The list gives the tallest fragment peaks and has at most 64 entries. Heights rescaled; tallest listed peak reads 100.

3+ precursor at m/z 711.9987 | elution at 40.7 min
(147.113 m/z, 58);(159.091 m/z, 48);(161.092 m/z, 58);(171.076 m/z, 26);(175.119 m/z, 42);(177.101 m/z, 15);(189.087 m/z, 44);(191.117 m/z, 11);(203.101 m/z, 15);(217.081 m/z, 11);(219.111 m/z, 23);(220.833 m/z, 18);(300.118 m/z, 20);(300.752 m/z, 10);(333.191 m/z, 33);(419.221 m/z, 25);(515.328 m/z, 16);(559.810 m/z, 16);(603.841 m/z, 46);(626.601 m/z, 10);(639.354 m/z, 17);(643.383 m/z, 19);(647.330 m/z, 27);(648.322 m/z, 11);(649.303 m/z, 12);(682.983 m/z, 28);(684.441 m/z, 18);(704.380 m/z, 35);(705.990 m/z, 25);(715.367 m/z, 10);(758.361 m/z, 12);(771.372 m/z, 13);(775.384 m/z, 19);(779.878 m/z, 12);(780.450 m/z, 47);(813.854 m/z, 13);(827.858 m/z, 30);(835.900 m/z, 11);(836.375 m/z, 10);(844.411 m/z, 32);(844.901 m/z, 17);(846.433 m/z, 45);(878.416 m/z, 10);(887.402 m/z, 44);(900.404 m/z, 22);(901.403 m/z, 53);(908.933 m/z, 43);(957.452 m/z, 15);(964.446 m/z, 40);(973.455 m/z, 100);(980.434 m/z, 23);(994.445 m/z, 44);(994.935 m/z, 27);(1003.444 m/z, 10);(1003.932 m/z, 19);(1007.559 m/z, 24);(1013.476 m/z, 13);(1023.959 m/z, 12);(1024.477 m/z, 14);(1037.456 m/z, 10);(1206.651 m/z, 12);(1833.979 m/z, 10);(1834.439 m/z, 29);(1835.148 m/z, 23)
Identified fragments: 973.455 = y14++, 147.113 = y1+, 161.092 = a2+, 901.403 = b14++, 159.091 = imm. W, 994.445 = b15++, 189.087 = b2+, 908.933 = y13++, 964.446 = y14-H2O++, 333.191 = y2+, 844.411 = y12++, 827.858 = b13++, 682.983 = y15+++, 171.076 = b2-H2O+, 705.990 = p-H2O+++, 300.118 = b3-H2O+, 771.372 = y11-NH3++, 649.303 = y14+++, 835.900 = y12-NH3++, 715.367 = y10++
Best match: STEEEEERLEREHFWK
Assignment confidence: confident, 99%
Theoretical neutral mass: 2132.9763 Da
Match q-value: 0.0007
Protein match: Carnosine N-methyltransferase (CARNMT1, Q8N4J0)
Location: 53-68
Precursor neutral mass: 2132.974 Da

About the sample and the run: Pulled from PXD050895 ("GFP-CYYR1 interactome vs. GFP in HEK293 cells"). Species sampled: Homo sapiens. The protease used was trypsin. Peptides were fragmented with HCD and the spectra were recorded on Q Exactive HF-X.